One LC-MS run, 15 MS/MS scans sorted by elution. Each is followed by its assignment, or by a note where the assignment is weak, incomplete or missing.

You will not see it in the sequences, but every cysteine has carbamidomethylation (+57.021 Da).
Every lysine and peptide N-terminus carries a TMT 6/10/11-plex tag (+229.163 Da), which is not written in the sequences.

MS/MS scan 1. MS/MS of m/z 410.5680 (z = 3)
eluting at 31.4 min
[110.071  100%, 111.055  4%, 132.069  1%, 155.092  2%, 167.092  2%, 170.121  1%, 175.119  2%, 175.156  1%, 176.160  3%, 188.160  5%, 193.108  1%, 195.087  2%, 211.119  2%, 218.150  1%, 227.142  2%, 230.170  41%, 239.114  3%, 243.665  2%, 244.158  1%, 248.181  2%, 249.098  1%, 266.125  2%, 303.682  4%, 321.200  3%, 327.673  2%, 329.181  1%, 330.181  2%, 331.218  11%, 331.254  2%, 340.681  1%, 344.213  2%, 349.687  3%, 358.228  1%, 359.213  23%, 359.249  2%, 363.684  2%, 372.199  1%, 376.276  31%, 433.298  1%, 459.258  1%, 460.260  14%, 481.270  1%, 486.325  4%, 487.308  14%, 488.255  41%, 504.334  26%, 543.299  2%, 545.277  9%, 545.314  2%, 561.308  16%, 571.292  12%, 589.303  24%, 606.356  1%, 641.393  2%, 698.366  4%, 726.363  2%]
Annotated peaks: none
Shortlist: not identified

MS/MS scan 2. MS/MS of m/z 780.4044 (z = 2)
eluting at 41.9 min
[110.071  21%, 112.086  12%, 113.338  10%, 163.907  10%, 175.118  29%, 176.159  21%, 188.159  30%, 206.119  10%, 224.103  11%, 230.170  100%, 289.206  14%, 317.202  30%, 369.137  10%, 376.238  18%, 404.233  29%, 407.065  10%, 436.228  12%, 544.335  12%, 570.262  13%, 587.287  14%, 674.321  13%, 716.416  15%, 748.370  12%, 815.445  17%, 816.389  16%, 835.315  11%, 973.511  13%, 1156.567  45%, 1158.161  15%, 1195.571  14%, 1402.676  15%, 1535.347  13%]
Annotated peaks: [(175.118, "y1"), (587.287, "y7"), (674.321, "y8"), (816.389, "y10"), (1156.567, "y14"), (317.202, "b1"), (404.233, "b2"), (815.445, "b7"), (973.511, "b9"), (570.262, "y7-NH3"), (289.206, "a1"), (376.238, "a2"), (112.086, "imm R-NH3"), (230.170, "intact tag")]
Shortlist:
  SSPGSVAASPSGGGGR (fairly high, 90%)

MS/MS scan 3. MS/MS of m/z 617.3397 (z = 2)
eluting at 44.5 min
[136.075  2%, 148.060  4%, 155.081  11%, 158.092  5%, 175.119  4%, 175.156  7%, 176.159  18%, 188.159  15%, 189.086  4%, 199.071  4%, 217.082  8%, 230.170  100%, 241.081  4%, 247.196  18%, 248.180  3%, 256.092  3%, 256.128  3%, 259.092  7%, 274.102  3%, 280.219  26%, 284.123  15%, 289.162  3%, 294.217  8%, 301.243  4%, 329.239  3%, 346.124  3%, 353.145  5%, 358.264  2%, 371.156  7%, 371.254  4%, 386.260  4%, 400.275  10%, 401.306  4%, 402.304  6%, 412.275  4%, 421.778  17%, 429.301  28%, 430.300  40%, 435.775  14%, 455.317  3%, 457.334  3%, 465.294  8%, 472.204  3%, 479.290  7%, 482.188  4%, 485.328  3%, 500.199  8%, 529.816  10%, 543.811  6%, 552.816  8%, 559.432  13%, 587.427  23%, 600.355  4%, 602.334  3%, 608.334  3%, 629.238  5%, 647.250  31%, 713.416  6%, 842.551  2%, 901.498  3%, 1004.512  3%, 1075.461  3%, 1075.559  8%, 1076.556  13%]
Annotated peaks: [(148.060, "y1"), (647.250, "y6"), (587.427, "b1"), (435.775, "b4++"), (479.290, "b5++"), (543.811, "b6++"), (259.092, "y2-H2O"), (346.124, "y3-H2O"), (629.238, "y6-H2O"), (559.432, "a1"), (608.334, "prec-H2O++"), (230.170, "intact tag")]
Shortlist:
  KPGESEE (low, 40%)

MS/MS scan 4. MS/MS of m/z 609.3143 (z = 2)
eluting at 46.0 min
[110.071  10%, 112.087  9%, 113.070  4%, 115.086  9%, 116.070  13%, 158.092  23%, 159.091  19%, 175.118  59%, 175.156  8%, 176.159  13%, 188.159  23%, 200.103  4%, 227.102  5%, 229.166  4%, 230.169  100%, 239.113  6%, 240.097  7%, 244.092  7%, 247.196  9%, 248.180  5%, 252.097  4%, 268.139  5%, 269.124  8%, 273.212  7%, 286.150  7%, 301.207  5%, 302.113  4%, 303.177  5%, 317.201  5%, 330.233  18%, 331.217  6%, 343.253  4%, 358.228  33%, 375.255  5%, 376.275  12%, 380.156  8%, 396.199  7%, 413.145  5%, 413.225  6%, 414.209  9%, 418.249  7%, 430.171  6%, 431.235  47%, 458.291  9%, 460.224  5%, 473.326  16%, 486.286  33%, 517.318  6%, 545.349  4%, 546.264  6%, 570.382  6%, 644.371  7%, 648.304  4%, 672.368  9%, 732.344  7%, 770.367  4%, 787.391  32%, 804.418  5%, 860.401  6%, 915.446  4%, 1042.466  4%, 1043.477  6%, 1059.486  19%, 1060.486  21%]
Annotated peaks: [(175.118, "y1"), (303.177, "y2"), (431.235, "y3"), (546.264, "y4"), (732.344, "y5"), (860.401, "y6"), (358.228, "b1"), (486.286, "b2"), (672.368, "b3"), (787.391, "b4"), (915.446, "b5"), (158.092, "y1-NH3"), (286.150, "y2-NH3"), (413.225, "y3-H2O"), (414.209, "y3-NH3"), (770.367, "b4-NH3"), (330.233, "a1"), (458.291, "a2"), (644.371, "a3"), (244.092, "int DQ"), (302.113, "int WD"), (430.171, "int QWD"), (112.087, "imm R-NH3"), (159.091, "imm W"), (230.169, "intact tag")]
Shortlist:
  QQWDQQR (fairly high, 95%)

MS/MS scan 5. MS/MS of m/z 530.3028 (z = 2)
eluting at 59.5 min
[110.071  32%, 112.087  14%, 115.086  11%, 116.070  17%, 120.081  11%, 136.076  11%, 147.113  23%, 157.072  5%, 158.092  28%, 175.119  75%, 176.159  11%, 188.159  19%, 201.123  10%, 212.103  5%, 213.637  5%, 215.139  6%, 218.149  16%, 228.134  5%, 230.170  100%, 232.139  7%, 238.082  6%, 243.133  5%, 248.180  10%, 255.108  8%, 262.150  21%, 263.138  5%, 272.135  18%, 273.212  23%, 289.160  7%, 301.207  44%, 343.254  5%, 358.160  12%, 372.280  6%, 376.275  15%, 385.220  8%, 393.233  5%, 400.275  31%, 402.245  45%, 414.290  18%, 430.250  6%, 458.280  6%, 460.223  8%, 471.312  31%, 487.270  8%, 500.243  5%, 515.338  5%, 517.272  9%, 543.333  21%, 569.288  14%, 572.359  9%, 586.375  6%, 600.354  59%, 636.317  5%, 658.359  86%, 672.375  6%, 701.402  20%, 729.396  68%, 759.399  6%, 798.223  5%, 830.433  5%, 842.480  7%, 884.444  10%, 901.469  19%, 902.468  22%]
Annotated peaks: [(175.119, "y1"), (289.160, "y2"), (402.245, "y3"), (517.272, "y4"), (759.399, "y6"), (301.207, "b1"), (414.290, "b2"), (543.333, "b3"), (658.359, "b4"), (158.092, "y1-NH3"), (272.135, "y2-NH3"), (385.220, "y3-NH3"), (500.243, "y4-NH3"), (273.212, "a1"), (515.338, "a3"), (358.160, "int LED"), (112.087, "imm R-NH3"), (230.170, "intact tag")]
Shortlist:
  ALEDINR (fairly high, 95%)

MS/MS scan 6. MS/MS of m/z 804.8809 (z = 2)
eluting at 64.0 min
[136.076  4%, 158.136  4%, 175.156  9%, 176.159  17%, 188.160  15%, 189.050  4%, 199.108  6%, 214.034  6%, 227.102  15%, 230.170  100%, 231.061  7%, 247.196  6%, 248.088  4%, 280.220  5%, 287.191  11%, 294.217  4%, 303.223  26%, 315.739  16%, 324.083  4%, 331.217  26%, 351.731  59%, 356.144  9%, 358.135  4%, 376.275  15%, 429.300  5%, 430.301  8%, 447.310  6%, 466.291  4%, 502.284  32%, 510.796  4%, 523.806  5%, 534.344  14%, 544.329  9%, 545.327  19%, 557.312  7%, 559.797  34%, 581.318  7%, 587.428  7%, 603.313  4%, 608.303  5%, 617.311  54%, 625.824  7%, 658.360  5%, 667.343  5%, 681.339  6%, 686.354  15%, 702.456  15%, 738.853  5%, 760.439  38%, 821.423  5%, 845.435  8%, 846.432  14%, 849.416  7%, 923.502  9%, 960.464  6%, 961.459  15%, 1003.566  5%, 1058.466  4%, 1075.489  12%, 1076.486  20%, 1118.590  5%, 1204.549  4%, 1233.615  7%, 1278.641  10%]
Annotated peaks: [(248.088, "y2"), (587.428, "b1"), (702.456, "b2"), (1003.566, "b4"), (502.284, "b4++"), (1118.590, "b5"), (559.797, "b5++"), (1233.615, "b6"), (617.311, "b6++"), (681.339, "b7++"), (231.061, "y2-NH3"), (358.135, "y3-H2O"), (608.303, "b6-H2O++"), (230.170, "intact tag")]
Shortlist:
  KDWDDDQND (medium, 70%)

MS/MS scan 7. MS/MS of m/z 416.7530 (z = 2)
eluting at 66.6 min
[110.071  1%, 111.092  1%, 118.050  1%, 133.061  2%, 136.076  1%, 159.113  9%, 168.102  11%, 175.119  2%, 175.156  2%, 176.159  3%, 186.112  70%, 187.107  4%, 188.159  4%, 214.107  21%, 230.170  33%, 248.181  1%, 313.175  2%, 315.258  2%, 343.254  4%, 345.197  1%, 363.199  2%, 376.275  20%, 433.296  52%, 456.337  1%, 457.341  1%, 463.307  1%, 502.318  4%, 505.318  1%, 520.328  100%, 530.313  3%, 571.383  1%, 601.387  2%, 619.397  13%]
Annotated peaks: none
Shortlist: none found

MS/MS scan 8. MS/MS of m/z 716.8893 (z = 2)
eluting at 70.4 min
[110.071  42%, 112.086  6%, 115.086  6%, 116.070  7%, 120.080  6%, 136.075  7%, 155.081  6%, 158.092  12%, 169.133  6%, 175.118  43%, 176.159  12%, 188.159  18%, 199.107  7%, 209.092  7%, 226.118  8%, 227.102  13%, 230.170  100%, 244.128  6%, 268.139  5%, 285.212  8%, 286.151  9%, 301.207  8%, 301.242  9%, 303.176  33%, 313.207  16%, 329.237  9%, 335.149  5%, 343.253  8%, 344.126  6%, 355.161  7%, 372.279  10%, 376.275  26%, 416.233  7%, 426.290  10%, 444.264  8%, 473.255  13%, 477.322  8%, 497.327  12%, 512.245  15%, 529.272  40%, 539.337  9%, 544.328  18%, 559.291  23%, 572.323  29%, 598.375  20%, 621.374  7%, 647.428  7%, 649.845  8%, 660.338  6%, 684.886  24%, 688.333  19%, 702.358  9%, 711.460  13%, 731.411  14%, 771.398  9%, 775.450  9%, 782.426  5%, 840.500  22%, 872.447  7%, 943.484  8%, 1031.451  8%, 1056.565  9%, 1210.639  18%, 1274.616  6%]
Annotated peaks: [(175.118, "y1"), (303.176, "y2"), (529.272, "y4"), (771.398, "y6"), (872.447, "y7"), (943.484, "y8"), (1056.565, "y9"), (775.450, "b5"), (158.092, "y1-NH3"), (286.151, "y2-NH3"), (512.245, "y4-NH3"), (426.290, "b2-CH4SO"), (497.327, "b3-CH4SO"), (598.375, "b4-CH4SO"), (711.460, "b5-CH4SO"), (840.500, "b6-CH4SO"), (684.886, "prec-CH4SO++"), (355.161, "int PEQ"), (112.086, "imm R-NH3"), (230.170, "intact tag")]
Shortlist:
  M[Oxidation]LATLEPEQR (fairly high, 95%)

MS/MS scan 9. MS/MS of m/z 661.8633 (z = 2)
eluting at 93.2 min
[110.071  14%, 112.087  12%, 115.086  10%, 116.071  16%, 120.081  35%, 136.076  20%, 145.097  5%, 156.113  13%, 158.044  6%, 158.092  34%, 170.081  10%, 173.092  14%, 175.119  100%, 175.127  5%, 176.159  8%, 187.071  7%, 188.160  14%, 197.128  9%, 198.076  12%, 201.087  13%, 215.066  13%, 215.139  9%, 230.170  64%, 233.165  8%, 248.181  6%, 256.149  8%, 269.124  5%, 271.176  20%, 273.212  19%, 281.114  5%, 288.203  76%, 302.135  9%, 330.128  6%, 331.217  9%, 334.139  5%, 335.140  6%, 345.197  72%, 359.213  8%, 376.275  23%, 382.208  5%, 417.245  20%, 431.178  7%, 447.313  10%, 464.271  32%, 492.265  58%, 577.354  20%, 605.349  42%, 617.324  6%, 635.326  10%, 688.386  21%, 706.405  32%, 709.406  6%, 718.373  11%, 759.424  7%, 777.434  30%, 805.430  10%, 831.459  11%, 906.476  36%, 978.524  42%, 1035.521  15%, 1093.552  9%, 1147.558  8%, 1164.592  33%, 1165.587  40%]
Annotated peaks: [(175.119, "y1"), (288.203, "y2"), (417.245, "y3"), (359.213, "b1"), (805.430, "b5"), (906.476, "b6"), (1035.521, "b7"), (158.092, "y1-NH3"), (271.176, "y2-NH3"), (331.217, "a1"), (777.434, "a5"), (112.087, "imm R-NH3"), (230.170, "intact tag")]
Shortlist:
  ELSM[Oxidation]VTELR (low, 60%)

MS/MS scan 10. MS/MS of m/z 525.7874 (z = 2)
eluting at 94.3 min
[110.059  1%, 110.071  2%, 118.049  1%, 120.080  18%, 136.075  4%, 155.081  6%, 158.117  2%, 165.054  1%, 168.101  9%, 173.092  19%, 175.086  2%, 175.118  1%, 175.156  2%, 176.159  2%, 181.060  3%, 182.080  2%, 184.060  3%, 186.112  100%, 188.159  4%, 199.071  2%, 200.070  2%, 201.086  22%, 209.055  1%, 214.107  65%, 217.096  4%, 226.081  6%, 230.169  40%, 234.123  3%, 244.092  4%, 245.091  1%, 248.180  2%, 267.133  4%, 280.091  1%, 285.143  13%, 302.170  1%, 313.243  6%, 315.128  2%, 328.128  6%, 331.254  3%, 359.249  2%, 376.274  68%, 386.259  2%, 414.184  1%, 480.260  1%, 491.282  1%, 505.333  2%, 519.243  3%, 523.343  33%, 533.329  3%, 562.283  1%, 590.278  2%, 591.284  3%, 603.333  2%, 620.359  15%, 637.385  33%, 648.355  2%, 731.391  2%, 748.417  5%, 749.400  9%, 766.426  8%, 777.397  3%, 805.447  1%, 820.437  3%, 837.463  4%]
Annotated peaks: none
Shortlist: no confident match

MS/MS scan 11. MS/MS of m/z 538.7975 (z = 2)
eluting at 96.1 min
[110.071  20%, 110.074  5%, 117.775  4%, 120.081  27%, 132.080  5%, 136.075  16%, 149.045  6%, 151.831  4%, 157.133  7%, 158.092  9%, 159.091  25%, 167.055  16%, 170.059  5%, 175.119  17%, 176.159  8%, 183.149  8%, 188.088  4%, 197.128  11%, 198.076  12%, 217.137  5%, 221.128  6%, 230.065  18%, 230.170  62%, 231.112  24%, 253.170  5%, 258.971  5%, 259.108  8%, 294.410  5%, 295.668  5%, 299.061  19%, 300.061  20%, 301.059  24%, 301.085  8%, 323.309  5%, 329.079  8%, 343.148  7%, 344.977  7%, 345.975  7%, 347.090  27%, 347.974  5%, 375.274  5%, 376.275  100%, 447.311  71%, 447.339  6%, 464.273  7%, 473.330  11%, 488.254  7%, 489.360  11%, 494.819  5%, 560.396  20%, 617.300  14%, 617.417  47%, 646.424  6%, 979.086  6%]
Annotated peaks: none
Shortlist: unidentified

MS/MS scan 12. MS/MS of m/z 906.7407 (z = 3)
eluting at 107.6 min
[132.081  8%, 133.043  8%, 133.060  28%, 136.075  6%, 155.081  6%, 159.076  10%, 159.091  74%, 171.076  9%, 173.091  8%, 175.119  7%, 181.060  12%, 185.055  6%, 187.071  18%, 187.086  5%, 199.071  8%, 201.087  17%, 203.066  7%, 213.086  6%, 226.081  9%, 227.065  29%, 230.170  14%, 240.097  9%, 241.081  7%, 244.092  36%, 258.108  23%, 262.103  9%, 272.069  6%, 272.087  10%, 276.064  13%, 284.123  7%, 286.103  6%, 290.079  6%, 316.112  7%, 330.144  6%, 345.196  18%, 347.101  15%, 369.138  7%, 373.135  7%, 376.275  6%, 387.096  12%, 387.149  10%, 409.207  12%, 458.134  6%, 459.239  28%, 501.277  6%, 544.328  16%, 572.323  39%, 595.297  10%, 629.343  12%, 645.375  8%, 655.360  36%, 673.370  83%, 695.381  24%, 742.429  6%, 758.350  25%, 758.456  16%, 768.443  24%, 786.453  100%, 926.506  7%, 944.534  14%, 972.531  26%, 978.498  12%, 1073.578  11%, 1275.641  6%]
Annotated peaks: none
Shortlist: no reliable match

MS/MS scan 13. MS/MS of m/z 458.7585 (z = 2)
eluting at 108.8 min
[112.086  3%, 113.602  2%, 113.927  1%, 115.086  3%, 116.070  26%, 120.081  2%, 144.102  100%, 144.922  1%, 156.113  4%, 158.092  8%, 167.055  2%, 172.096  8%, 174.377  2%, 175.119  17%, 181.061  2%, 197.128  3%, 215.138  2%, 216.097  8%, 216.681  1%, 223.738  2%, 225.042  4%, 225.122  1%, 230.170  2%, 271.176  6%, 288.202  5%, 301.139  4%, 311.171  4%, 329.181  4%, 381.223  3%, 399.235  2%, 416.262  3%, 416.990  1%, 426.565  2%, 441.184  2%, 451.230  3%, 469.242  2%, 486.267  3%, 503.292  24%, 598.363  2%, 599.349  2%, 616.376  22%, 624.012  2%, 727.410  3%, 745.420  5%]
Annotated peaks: none
Shortlist: unknown

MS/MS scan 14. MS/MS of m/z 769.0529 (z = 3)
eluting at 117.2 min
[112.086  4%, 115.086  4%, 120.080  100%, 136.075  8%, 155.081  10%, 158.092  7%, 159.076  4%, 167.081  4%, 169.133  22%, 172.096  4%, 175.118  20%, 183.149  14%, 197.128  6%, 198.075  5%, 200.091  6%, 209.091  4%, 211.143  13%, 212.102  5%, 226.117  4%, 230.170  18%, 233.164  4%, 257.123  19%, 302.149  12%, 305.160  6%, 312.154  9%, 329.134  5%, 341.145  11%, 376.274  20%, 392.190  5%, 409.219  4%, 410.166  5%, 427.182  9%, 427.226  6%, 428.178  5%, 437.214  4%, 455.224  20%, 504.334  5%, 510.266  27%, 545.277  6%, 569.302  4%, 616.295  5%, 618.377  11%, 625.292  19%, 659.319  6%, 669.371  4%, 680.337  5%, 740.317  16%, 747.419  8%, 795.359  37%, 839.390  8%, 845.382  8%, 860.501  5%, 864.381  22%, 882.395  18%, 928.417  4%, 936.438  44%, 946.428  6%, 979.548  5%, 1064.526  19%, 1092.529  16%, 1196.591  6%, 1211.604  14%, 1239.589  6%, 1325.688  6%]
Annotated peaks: none
Shortlist: no peptide assigned

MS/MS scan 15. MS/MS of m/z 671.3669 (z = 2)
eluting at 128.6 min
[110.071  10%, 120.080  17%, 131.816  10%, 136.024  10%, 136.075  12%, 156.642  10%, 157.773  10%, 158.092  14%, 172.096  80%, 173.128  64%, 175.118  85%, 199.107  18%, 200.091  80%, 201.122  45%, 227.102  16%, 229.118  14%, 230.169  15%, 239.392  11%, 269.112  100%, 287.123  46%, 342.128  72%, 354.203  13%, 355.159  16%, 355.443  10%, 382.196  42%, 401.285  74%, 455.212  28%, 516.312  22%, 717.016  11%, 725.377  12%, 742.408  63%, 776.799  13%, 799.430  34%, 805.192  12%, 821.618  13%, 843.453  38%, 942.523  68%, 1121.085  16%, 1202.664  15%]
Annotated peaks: none
Shortlist: no reliable match

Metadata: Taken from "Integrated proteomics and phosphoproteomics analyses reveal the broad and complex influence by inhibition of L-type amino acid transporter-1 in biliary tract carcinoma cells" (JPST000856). Organism of origin: Homo sapiens. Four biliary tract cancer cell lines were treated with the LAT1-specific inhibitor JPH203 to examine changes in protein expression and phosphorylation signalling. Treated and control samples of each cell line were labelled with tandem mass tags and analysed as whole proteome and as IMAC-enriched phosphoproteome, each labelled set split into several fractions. Sample details: strain: KKU-100; material: biliary tract cancer cells; extract: whole proteome. Protein cleavage by trypsin. These spectra were measured on Q Exactive.